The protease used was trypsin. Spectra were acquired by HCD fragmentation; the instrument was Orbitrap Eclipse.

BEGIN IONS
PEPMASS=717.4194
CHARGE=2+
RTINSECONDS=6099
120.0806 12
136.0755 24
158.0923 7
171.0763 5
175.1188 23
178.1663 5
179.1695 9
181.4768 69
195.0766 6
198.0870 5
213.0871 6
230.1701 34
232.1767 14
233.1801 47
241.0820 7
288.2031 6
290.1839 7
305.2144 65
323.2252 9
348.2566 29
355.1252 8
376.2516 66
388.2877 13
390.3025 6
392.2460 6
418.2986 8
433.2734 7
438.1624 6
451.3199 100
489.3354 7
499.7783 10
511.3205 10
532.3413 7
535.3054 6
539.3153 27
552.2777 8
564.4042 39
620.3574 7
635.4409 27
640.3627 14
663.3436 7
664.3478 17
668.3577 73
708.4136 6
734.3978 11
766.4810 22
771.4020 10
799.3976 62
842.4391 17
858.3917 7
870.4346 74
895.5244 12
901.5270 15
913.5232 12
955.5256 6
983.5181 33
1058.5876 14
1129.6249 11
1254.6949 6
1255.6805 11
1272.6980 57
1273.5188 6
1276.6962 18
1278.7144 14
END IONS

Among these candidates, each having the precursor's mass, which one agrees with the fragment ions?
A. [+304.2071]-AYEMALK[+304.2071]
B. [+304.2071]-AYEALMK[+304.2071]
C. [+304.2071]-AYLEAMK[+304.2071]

Candidate A: [+304.2071]-AYEMALK[+304.2071].

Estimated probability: 99%
Fragment matches: 136.0755 imm Y | 305.2144 intact tag | 348.2566 a1 | 376.2516 b1 | 451.3199 y1 | 511.3205 a2 | 539.3153 b2 | 564.4042 y2 | 635.4409 y3 | 640.3627 a3 | 668.3577 b3 | 708.4136 parent-H2O^2 | 766.4810 y4 | 771.4020 a4 | 799.3976 b4 | 842.4391 a5 | 870.4346 b5 | 895.5244 y5 | 955.5256 a6 | 983.5181 b6 | 1058.5876 y6